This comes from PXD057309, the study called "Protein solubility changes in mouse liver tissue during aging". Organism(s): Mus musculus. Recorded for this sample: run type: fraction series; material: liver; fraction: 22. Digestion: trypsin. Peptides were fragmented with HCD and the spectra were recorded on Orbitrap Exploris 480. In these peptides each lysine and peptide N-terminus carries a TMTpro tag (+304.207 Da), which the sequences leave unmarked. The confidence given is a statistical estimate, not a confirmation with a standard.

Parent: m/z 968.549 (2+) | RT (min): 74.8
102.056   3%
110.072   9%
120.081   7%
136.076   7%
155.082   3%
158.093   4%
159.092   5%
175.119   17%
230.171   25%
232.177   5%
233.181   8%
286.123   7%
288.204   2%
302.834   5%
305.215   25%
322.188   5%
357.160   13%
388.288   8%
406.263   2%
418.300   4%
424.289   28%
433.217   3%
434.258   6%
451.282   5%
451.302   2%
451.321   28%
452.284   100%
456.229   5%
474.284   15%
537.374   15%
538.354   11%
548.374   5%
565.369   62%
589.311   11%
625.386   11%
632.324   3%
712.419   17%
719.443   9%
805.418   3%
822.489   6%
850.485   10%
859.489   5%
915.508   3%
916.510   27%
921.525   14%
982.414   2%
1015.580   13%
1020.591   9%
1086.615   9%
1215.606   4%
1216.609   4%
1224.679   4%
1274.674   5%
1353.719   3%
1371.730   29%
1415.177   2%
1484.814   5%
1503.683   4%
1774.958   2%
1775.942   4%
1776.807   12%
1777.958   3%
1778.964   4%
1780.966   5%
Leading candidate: FLPGMAVGFSSSK - 0.99
Modified residues: only the fixed ones; Monoisotopic mass: 1935.0785 Da; Matched intensity: 70%; From protein: Spermidine synthase (Srm, Q64674); Organism: Mus musculus; Observed mass: 1935.083 Da; Residues whose order the peaks leave open: none
What each peak is:
ion	m/z
y1	451.321
y2	538.354
y3	625.386
y4	712.419
y5	859.489
y6	916.510
y7	1015.580
y8	1086.615
y10	1274.674
y11	1371.730
y12	1484.814
b1	452.284
b2	565.369
b4	719.443
b5	850.485
b6	921.525
b7	1020.591
b9	1224.679
y11-H2O	1353.719
a1	424.289
a2	537.374
a5	822.489
internal PG	155.082
internal PGM	286.123
internal PGMA	357.160
internal PGMAV	456.229
immonium F	120.081
intact tag	305.215